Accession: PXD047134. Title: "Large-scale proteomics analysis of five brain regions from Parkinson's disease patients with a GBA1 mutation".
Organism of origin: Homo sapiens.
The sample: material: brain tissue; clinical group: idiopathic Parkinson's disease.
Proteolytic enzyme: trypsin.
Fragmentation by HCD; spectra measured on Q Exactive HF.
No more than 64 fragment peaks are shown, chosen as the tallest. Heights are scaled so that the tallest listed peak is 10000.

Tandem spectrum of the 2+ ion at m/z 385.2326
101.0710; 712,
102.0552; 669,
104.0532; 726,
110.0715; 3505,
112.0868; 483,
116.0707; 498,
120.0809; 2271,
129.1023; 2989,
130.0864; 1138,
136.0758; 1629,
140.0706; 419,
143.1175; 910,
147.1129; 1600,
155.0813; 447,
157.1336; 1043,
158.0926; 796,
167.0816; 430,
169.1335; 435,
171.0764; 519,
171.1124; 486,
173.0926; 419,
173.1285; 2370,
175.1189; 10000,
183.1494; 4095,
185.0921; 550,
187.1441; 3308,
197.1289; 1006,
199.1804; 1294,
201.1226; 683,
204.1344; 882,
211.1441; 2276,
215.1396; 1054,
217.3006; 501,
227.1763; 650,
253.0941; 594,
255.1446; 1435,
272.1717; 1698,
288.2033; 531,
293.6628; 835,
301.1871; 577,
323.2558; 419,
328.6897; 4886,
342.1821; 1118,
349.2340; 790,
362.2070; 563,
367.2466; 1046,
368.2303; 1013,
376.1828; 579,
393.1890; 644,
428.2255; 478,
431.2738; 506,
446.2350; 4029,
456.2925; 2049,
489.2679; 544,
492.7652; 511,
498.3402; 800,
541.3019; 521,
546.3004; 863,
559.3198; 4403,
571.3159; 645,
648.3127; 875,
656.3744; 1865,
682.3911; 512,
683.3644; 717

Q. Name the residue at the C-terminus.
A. R (arginine).

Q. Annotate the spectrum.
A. 112.0868 Imm-R-NH3, 158.0926 y1-NH3, 167.0816 SP-H2O internal, 173.1285 LS-CO internal, 175.1189 y1, 183.1494 a2, 185.0921 SP internal, 201.1226 LS internal, 211.1441 b2, 255.1446 y2-NH3, 272.1717 y2, 328.6897 y6++, 428.2255 y4-H2O, 446.2350 y4, 559.3198 y5, 656.3744 y6

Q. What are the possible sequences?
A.
1. LPLSSPR	highly likely